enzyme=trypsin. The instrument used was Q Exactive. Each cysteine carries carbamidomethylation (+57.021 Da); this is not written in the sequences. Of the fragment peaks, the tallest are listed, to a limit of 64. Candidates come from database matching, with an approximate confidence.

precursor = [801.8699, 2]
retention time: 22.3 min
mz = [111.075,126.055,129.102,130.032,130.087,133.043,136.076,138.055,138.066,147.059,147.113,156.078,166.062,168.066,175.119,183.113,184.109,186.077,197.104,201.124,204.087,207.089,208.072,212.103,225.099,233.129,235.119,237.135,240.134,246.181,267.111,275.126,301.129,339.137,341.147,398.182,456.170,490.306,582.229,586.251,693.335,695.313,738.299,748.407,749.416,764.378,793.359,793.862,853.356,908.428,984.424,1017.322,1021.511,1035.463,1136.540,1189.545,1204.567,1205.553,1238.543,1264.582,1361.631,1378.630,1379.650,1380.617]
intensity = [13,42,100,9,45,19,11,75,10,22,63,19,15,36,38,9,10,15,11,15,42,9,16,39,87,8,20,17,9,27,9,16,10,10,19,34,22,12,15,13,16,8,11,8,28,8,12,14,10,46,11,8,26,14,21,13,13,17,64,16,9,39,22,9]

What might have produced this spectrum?
SHNQDLGSAGSCLTR [99%]

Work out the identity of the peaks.
mz,ion
133.043,immonium C(cam)
175.119,y1
197.104,a2
207.089,b2-H2O
225.099,b2
582.229,b5
693.335,y6
695.313,b6
764.378,y7
793.359,precursor-NH3(2+)
793.862,precursor-NH3(2+) iso1
908.428,y9
1021.511,y10
1136.540,y11
1378.630,y13

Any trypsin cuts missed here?
The peptide contains none.

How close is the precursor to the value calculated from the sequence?
Error in ppm: +2.3 (calculated m/z 801.8681).

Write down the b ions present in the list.
b2, b5 and b6.